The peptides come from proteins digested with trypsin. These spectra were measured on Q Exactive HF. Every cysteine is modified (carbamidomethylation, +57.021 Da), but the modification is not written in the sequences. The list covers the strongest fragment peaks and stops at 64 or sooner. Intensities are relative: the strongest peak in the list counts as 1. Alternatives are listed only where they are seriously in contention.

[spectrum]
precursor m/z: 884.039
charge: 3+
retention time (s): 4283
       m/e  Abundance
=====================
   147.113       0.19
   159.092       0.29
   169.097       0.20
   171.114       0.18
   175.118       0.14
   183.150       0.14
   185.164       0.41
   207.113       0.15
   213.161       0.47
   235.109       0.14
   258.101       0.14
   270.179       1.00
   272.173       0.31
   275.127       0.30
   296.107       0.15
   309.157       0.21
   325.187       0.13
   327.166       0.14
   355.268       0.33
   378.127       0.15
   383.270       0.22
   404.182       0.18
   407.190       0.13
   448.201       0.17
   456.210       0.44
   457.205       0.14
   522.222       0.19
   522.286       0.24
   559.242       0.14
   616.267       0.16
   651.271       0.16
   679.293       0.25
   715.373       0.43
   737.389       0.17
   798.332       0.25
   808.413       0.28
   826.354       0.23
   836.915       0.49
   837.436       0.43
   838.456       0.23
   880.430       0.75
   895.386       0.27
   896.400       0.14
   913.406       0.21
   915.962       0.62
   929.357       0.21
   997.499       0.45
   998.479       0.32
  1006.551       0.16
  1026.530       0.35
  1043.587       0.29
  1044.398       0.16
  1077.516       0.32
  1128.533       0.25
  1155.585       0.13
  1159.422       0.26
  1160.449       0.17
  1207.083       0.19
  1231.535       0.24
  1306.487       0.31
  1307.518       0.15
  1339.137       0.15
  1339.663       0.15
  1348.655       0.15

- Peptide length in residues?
  A total of 22 residues.

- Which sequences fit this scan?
  HHFQEFSFGGGLFDDMFEDMEK 0.99

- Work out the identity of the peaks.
  147.113 → y1
275.127 → b2
378.127 → int FDD
404.182 → b3-H2O
407.190 → y3
448.201 → b7-H2O^2
457.205 → b7^2
522.222 → y4
559.242 → b9^2
616.267 → b11^2
651.271 → y5
679.293 → b5
798.332 → y6
826.354 → b6
895.386 → b7-H2O
913.406 → b7
929.357 → y7
1044.398 → y8
1159.422 → y9
1231.535 → b11
1306.487 → y10

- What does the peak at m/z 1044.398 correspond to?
  Peak at m/z 1044.398, assigned y8: the last 8 residues (DMFEDMEK), charge 1+.

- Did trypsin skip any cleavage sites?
  Zero missed sites.

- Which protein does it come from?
  DnaJ homolog subfamily B member 9 (DNAJB9, Q9UBS3), residues 154 to 175.

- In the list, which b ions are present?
  b2, b5, b6, b7, b9 and b11.